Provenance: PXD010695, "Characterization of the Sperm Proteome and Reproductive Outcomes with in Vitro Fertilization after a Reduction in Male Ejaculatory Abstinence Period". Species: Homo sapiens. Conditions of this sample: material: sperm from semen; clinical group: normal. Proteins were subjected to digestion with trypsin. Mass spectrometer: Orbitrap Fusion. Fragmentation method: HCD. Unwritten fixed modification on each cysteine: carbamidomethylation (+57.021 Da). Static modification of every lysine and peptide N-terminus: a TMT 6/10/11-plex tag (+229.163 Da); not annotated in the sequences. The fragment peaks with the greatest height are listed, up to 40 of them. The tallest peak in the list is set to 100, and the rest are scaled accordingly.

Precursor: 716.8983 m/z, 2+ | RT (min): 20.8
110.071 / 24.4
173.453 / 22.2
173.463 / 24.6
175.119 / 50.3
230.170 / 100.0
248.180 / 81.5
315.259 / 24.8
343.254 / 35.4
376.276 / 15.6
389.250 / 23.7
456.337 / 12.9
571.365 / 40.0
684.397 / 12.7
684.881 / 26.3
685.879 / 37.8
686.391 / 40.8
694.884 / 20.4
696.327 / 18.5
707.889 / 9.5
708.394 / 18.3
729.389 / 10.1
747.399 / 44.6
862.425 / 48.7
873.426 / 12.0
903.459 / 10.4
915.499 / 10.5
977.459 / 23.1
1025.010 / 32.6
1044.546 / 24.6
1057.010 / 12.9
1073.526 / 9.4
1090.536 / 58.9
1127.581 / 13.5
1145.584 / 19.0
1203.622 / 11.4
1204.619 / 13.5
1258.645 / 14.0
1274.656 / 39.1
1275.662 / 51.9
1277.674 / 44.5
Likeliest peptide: IIDDQTETIR (prob. 99%)
Chemical formula: C58[13C]4H106N15[15N]O22; Calculated mass: 1431.7772 Da; Precursor mass error: +3.4 ppm; Matched intensity: 52%; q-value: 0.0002; Taxon: Homo sapiens; Observed mass: 1431.782 Da; Order not shown by the fragments: Q5-T6
Peak identities:
* 175.119 = y1
* 230.170 = whole tag
* 315.259 = a1
* 343.254 = b1
* 389.250 = y3
* 456.337 = b2
* 571.365 = b3
* 686.391 = b4
* 707.889 = prec-H2O²⁺
* 729.389 = y6-H2O
* 747.399 = y6
* 862.425 = y7
* 915.499 = b6
* 977.459 = y8
* 1044.546 = b7
* 1090.536 = y9
* 1127.581 = b8-H2O
* 1145.584 = b8